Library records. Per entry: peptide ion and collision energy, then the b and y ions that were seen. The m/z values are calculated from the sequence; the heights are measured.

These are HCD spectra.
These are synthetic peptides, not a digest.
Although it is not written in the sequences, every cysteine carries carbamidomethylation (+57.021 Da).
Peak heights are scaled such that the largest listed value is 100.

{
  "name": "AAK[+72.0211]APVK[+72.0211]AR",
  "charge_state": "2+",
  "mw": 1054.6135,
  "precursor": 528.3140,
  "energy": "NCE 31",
  "peaks": [[143.081, 7.3, "b2"], [175.119, 23.0, "y1"], [246.156, 3.7, "y2"], [321.700, 13.6, "y5^2"], [343.198, 57.0, "b3"], [357.219, 2.5, "y6^2"], [414.235, 10.2, "b4"], [446.272, 4.6, "y3"], [457.277, 5.2, "y7^2"], [492.795, 0.3, "y8^2"], [545.341, 3.3, "y4"], [642.393, 100.0, "y5"], [713.430, 57.0, "y6"], [913.547, 8.6, "y7"], [984.584, 0.1, "y8"]]
}

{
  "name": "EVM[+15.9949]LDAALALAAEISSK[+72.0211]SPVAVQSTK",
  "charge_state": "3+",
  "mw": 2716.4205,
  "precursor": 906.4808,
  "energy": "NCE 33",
  "peaks": [[147.113, 33.5, "y1"], [229.118, 28.0, "b2"], [248.160, 11.3, "y2"], [335.193, 35.8, "y3"], [376.154, 31.2, "b3"], [463.251, 44.0, "y4"], [562.320, 29.6, "y5"], [633.357, 39.2, "y6"], [675.302, 12.9, "b6"], [746.339, 30.6, "b7"], [829.478, 100.0, "y8"], [859.423, 18.1, "b8"], [916.510, 87.6, "y9"], [930.460, 45.8, "b9"], [1043.544, 12.5, "b10"], [1114.581, 11.3, "b11"], [1116.626, 22.8, "y10"], [1203.658, 23.7, "y11"], [1290.690, 62.0, "y12"], [1403.774, 15.9, "y13"], [1603.854, 10.1, "y15"]]
}

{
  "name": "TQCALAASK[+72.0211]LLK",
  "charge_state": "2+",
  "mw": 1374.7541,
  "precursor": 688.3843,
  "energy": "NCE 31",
  "peaks": [[147.113, 17.0, "y1"], [230.114, 100.0, "b2"], [260.197, 9.1, "y2"], [373.281, 9.9, "y3"], [573.397, 6.4, "y4"], [637.860, 0.7, "y11^2"], [645.302, 0.3, "b6"], [660.429, 17.4, "y5"], [731.466, 32.7, "y6"], [802.503, 61.9, "y7"], [915.587, 34.5, "y8"], [986.624, 25.6, "y9"], [1116.572, 0.6, "b10"]]
}

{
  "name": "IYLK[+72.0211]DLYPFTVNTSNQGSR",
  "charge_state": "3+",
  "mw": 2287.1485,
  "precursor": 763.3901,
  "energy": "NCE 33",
  "peaks": [[175.119, 16.2, "y1"], [277.155, 21.6, "b2"], [319.172, 9.8, "y3"], [390.239, 5.8, "b3"], [447.231, 8.0, "y4"], [561.274, 12.5, "y5"], [590.355, 6.9, "b4"], [648.306, 40.5, "y6"], [705.382, 25.4, "b5"], [749.354, 39.2, "y7"], [818.466, 16.9, "b6"], [863.397, 100.0, "y8"], [962.465, 32.6, "y9"], [981.529, 20.5, "b7"], [1014.010, 9.8, "b17^2"], [1063.513, 33.9, "y10"], [1210.581, 6.2, "y11"], [1307.634, 13.5, "y12"]]
}

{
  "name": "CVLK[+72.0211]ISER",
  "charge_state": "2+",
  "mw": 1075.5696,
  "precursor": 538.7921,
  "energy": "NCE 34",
  "peaks": [[175.119, 19.7, "y1"], [260.106, 0.6, "b2"], [304.162, 2.2, "y2"], [352.701, 1.6, "y5^2"], [391.194, 19.2, "y3"], [409.243, 3.4, "y6^2"], [504.278, 36.6, "y4"], [704.394, 40.3, "y5"], [817.478, 100.0, "y6"], [916.546, 6.8, "y7"]]
}

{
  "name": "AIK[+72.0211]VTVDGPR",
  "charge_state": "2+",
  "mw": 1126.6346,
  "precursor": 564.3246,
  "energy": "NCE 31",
  "peaks": [[175.119, 27.1, "y1"], [185.128, 100.0, "b2"], [272.148, 1.1, "y5^2"], [329.193, 18.4, "y3"], [385.245, 14.9, "b3"], [444.220, 3.9, "y4"], [472.264, 10.0, "y8^2"], [484.313, 1.6, "b4"], [528.806, 2.9, "y9^2"], [543.289, 4.4, "y5"], [585.361, 0.2, "b5"], [644.336, 20.3, "y6"], [743.405, 26.9, "y7"], [943.521, 14.4, "y8"]]
}

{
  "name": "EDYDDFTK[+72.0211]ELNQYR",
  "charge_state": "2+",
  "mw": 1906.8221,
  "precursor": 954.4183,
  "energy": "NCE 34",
  "peaks": [[175.119, 100.0, "y1"], [245.077, 33.2, "b2"], [338.182, 28.0, "y2"], [408.140, 7.2, "b3"], [466.241, 14.3, "y3"], [580.284, 48.9, "y4"], [693.368, 61.2, "y5"], [822.410, 58.3, "y6"], [1022.527, 65.5, "y7"], [1123.574, 84.0, "y8"], [1270.643, 35.0, "y9"], [1385.670, 28.0, "y10"], [1500.697, 17.2, "y11"], [1663.760, 10.7, "y12"]]
}

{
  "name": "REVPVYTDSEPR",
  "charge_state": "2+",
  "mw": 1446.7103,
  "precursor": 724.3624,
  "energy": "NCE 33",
  "peaks": [[175.119, 15.0, "y1"], [272.172, 100.0, "y2"], [286.151, 5.9, "b2"], [385.219, 5.4, "b3"], [423.229, 1.8, "b7^2"], [488.246, 49.1, "y4"], [532.256, 4.4, "y9^2"], [581.341, 5.0, "b5"], [704.321, 1.3, "y6"], [744.404, 3.6, "b6"], [845.452, 2.0, "b7"], [867.384, 3.7, "y7"], [960.479, 49.8, "b8"], [1047.510, 6.8, "b9"], [1063.505, 18.5, "y9"], [1162.574, 8.6, "y10"], [1176.553, 62.6, "b10"], [1273.606, 4.6, "b11"], [1291.616, 11.6, "y11"]]
}

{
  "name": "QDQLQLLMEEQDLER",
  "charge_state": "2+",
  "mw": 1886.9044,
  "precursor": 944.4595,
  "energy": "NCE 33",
  "peaks": [[175.119, 73.8, "y1"], [244.093, 66.0, "b2"], [304.162, 22.3, "y2"], [372.151, 60.0, "b3"], [417.246, 46.9, "y3"], [485.235, 50.0, "b4"], [532.273, 28.0, "y4"], [660.331, 74.5, "y5"], [789.374, 35.4, "y6"], [918.416, 43.1, "y7"], [1049.457, 100.0, "y8"], [1162.541, 97.3, "y9"], [1275.625, 51.7, "y10"], [1403.683, 32.2, "y11"]]
}

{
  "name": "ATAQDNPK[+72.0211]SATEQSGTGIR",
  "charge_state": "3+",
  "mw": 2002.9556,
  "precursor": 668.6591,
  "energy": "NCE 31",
  "peaks": [[173.092, 34.2, "b2"], [175.119, 40.9, "y1"], [252.150, 3.1, "y5^2"], [288.203, 4.6, "y2"], [345.224, 18.0, "y3"], [359.696, 2.2, "y7^2"], [372.188, 24.5, "b4"], [446.272, 13.1, "y4"], [449.717, 5.6, "b8^2"], [474.741, 4.1, "y9^2"], [487.215, 15.8, "b5"], [493.233, 9.6, "b9^2"], [503.294, 66.8, "y5"], [510.259, 5.0, "y10^2"], [528.751, 7.2, "b10^2"], [553.775, 4.6, "y11^2"], [579.275, 1.8, "b11^2"], [590.326, 100.0, "y6"], [601.258, 26.3, "b6"], [643.797, 3.6, "b12^2"], [698.310, 7.8, "b7"], [702.360, 69.5, "y13^2"], [707.826, 1.0, "b13^2"], [718.384, 93.8, "y7"], [751.342, 5.2, "b14^2"], [759.381, 11.2, "y14^2"], [779.853, 1.2, "b15^2"], [847.427, 44.5, "y8"], [898.427, 12.0, "b8"], [948.474, 57.9, "y9"], [985.458, 3.1, "b9"], [1019.512, 19.4, "y10"], [1056.496, 2.9, "b10"], [1106.544, 46.2, "y11"], [1157.543, 2.9, "b11"], [1306.660, 4.6, "y12"], [1403.713, 6.1, "y13"]]
}

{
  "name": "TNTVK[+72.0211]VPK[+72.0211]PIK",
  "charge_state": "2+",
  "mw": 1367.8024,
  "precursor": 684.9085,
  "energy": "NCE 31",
  "peaks": [[147.113, 25.8, "y1"], [216.098, 47.8, "b2"], [260.197, 3.2, "y2"], [317.146, 33.9, "b3"], [357.250, 66.6, "y3"], [477.305, 0.3, "y7^2"], [526.839, 1.3, "y8^2"], [557.366, 7.1, "y4"], [616.330, 3.9, "b5"], [654.419, 100.0, "y5"], [753.487, 32.6, "y6"], [953.603, 40.0, "y7"], [1012.567, 5.4, "b8"], [1052.671, 18.5, "y8"]]
}

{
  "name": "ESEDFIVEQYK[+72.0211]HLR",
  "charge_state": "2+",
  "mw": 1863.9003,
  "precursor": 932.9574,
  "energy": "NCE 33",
  "peaks": [[175.119, 100.0, "y1"], [217.082, 12.1, "b2"], [288.203, 17.5, "y2"], [425.262, 24.7, "y3"], [461.151, 16.7, "b4"], [608.220, 15.1, "b5"], [625.378, 11.1, "y4"], [629.351, 3.5, "y9^2"], [721.304, 5.7, "b6"], [788.441, 24.0, "y5"], [916.500, 44.4, "y6"], [1045.542, 63.5, "y7"], [1144.611, 78.2, "y8"], [1257.695, 26.7, "y9"], [1519.790, 4.9, "y11"]]
}